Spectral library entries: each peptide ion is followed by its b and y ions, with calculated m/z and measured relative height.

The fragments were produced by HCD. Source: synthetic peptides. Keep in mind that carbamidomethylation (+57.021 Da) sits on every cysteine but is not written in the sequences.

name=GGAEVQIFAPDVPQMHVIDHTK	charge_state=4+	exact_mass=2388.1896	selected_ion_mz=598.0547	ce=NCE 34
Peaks
115.050 [0.038] "b2"
147.113 [0.235] "y1"
186.087 [0.164] "b3"
248.160 [0.188] "y2"
315.130 [0.256] "b4"
385.219 [0.325] "y3"
414.198 [0.322] "b5"
500.246 [0.237] "y4"
506.257 [0.360] "y13(3+)"
542.257 [0.385] "b6"
603.308 [1.000] "y10(2+)"
613.330 [0.199] "y5"
652.843 [0.567] "y11(2+)"
655.341 [0.604] "b7"
692.363 [0.041] "y18(3+)"
710.356 [0.178] "y12(2+)"
712.399 [0.157] "y6"
758.882 [0.624] "y13(2+)"
794.401 [0.063] "y14(2+)"
802.409 [0.132] "b8"
849.458 [0.280] "y7"
980.498 [0.232] "y8"
1108.557 [0.094] "y9"
1205.609 [1.000] "y10"

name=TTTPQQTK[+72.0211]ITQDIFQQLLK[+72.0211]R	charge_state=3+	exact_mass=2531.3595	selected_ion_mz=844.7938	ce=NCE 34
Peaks
175.119 [0.411] "y1"
203.103 [0.045] "b2"
304.150 [0.014] "b3"
375.235 [0.365] "y2"
401.203 [0.014] "b4"
488.319 [0.386] "y3"
502.798 [0.031] "y7(2+)"
529.262 [0.031] "b5"
601.403 [0.374] "y4"
657.320 [0.050] "b6"
708.354 [0.024] "b12(2+)"
729.462 [0.471] "y5"
758.368 [0.042] "b7"
857.520 [0.561] "y6"
958.484 [0.083] "b8"
1004.589 [1.000] "y7"
1071.568 [0.103] "b9"
1117.673 [0.199] "y8"
1172.616 [0.020] "b10"
1232.700 [0.322] "y9"
1360.758 [0.144] "y10"
1415.701 [0.043] "b12"
1461.806 [0.181] "y11"
1574.890 [0.056] "y12"

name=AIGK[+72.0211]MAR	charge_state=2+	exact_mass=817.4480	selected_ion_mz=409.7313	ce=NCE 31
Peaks
175.119 [0.233] "y1"
185.128 [0.158] "b2"
242.150 [0.024] "b3"
246.156 [0.038] "y2"
287.157 [0.001] "b5(2+)"
289.160 [0.045] "y4(2+)"
317.671 [0.023] "y5(2+)"
374.213 [0.063] "y6(2+)"
377.197 [0.127] "y3"
442.266 [0.013] "b4"
577.313 [0.050] "y4"
634.334 [1.000] "y5"
747.418 [0.024] "y6"

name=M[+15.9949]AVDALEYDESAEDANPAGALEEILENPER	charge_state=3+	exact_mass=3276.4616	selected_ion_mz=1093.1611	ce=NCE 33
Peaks
175.119 [0.438] "y1"
219.080 [0.178] "b2"
318.148 [0.278] "b3"
401.214 [0.463] "y3"
433.175 [0.152] "b4"
504.212 [0.183] "b5"
515.257 [0.573] "y4"
617.296 [0.203] "b6"
621.322 [0.089] "y10(2+)"
644.300 [0.527] "y5"
746.339 [0.387] "b7"
757.384 [0.575] "y6"
769.396 [0.240] "y14(2+)"
870.468 [0.380] "y7"
999.511 [0.420] "y8"
1128.553 [0.623] "y9"
1241.637 [0.609] "y10"
1312.674 [0.316] "y11"
1369.696 [0.693] "y12"
1440.733 [0.194] "y13"
1537.786 [1.000] "y14"

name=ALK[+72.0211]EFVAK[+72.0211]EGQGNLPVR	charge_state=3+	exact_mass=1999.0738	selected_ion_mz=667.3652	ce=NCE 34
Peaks
175.119 [0.383] "y1"
185.128 [0.074] "b2"
186.124 [0.014] "y3(2+)"
274.187 [0.046] "y2"
371.240 [0.624] "y3"
385.245 [0.305] "b3"
484.324 [0.421] "y4"
514.287 [0.150] "b4"
585.317 [0.040] "y10(2+)"
598.367 [0.149] "y5"
655.389 [0.751] "y6"
661.356 [0.191] "b5"
760.424 [0.211] "b6"
783.447 [0.253] "y7"
831.461 [0.208] "b7"
840.469 [1.000] "y8"
969.511 [0.796] "y9"
1031.577 [0.023] "b8"
1169.627 [0.106] "y10"
1240.664 [0.118] "y11"
1339.733 [0.019] "y12"

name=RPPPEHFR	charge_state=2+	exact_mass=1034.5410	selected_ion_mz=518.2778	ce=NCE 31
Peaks
175.119 [0.754] "y1"
254.161 [0.109] "b2"
289.158 [0.030] "b5(2+)"
322.187 [0.066] "y2"
343.174 [0.078] "y5(2+)"
351.214 [0.020] "b3"
357.688 [0.090] "b6(2+)"
391.701 [0.144] "y6(2+)"
431.222 [0.077] "b7(2+)"
440.227 [0.298] "y7(2+)"
448.267 [0.017] "b4"
459.246 [0.292] "y3"
577.309 [0.139] "b5"
588.289 [0.031] "y4"
685.342 [0.125] "y5"
714.368 [0.135] "b6"
782.394 [0.204] "y6"
861.437 [0.186] "b7"
879.447 [1.000] "y7"

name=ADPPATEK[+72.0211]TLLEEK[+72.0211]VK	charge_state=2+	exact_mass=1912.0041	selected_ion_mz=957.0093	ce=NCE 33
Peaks
147.113 [0.087] "y1"
187.071 [0.017] "b2"
246.181 [0.089] "y2"
284.124 [0.045] "b3"
381.177 [0.053] "b4"
446.297 [0.097] "y3"
452.214 [0.020] "b5"
553.262 [0.031] "b6"
575.340 [0.085] "y4"
704.383 [0.066] "y5"
815.451 [0.083] "y13(2+)"
817.467 [0.080] "y6"
863.977 [1.000] "y14(2+)"
882.420 [0.018] "b8"
921.491 [0.016] "y15(2+)"
930.551 [0.063] "y7"
1031.598 [0.103] "y8"
1096.552 [0.025] "b10"
1231.714 [0.099] "y9"
1360.757 [0.054] "y10"
1461.805 [0.093] "y11"
1532.842 [0.066] "y12"
1629.895 [0.086] "y13"

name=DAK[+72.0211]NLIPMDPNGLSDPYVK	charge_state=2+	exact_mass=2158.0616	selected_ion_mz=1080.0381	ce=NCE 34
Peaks
147.113 [0.055] "y1"
187.071 [0.028] "b2"
246.181 [0.094] "y2"
387.187 [0.577] "b3"
409.245 [0.044] "y3"
501.230 [0.400] "b4"
506.297 [0.657] "y4"
614.314 [0.822] "b5"
621.324 [0.088] "y5"
708.356 [0.125] "y6"
716.842 [0.022] "y13(2+)"
727.398 [0.083] "b6"
821.440 [0.025] "y7"
878.462 [0.097] "y8"
992.505 [0.030] "y9"
1089.557 [0.844] "y10"
1204.584 [0.073] "y11"
1335.625 [0.032] "y12"
1432.678 [1.000] "y13"
1545.762 [0.089] "y14"

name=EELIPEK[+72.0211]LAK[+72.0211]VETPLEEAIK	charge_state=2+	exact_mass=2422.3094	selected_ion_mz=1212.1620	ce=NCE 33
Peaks
147.113 [0.166] "y1"
259.092 [1.000] "b2"
372.177 [0.634] "b3"
460.277 [0.130] "y4"
799.456 [0.389] "y7"
900.504 [0.144] "y8"
1029.546 [0.302] "y9"
1128.615 [0.223] "y10"
1328.731 [0.189] "y11"
1399.768 [0.219] "y12"
1512.852 [0.169] "y13"

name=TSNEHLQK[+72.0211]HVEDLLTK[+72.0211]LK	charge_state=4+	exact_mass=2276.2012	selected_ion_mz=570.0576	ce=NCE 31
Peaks
147.113 [0.200] "y1"
189.087 [0.152] "b2"
260.197 [0.225] "y2"
281.184 [0.120] "y4(2+)"
285.119 [0.041] "b5(2+)"
337.726 [0.016] "y5(2+)"
416.211 [0.003] "b10(3+)"
459.225 [0.012] "b11(3+)"
460.313 [0.221] "y3"
561.361 [1.000] "y4"
565.837 [0.019] "y9(2+)"
569.231 [0.077] "b5"
574.278 [0.115] "b9(2+)"
616.019 [0.042] "y14(3+)"
623.812 [0.082] "b10(2+)"
659.033 [0.020] "y15(3+)"
674.445 [0.233] "y5"
688.334 [0.098] "b11(2+)"
697.048 [0.124] "y16(3+)"
726.058 [0.397] "y17(3+)"
734.424 [0.016] "y11(2+)"
745.847 [0.770] "b12(2+)"
787.529 [0.131] "y6"
798.454 [0.018] "y12(2+)"
802.389 [0.195] "b13(2+)"
810.374 [0.106] "b7"
854.996 [0.047] "y13(2+)"
858.931 [0.050] "b14(2+)"
902.556 [0.088] "y7"
909.455 [0.059] "b15(2+)"
1010.490 [0.025] "b8"
1031.598 [0.123] "y8"
1130.667 [0.038] "y9"
1246.617 [0.009] "b10"
1267.726 [0.009] "y10"
1716.855 [0.015] "b14"